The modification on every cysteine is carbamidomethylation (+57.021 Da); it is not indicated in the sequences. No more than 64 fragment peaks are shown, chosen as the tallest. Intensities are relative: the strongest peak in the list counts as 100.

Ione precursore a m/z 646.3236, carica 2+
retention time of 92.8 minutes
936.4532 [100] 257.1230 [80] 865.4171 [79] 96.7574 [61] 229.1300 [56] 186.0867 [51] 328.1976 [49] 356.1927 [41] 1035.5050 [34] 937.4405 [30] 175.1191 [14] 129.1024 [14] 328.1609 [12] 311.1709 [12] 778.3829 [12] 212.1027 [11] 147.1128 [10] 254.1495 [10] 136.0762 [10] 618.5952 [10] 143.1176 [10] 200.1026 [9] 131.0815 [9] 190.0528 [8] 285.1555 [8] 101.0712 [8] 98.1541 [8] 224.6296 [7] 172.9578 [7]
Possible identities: {"GAGAVASSNTGPFR": "90%"}
Theoretical neutral mass: 1290.6317 Da
Precursor error: +0.8 ppm
Matched intensity: 65%
Bonds covered: 6 of 13
From protein: MAM and LDL-receptor class A domain-containing protein 1 (TRIADDRAFT_59472, B3S5T8)
Observed mass: 1290.633 Da
Order not fixed by the main ion series: G1-G3, S8-F13
Peak annotations: 101.0712 a2, 175.1191 y1, 186.0867 b3, 200.1026 internal AGA, 229.1300 a4, 257.1230 b4, 328.1976 a5, 356.1927 b5, 778.3829 y7, 865.4171 y8, 936.4532 y9

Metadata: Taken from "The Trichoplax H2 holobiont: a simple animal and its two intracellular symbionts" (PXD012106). Derived from Trichoplax sp. H2. Experimental condition: material: whole animals. Digest: trypsin. Setup: Q Exactive, HCD.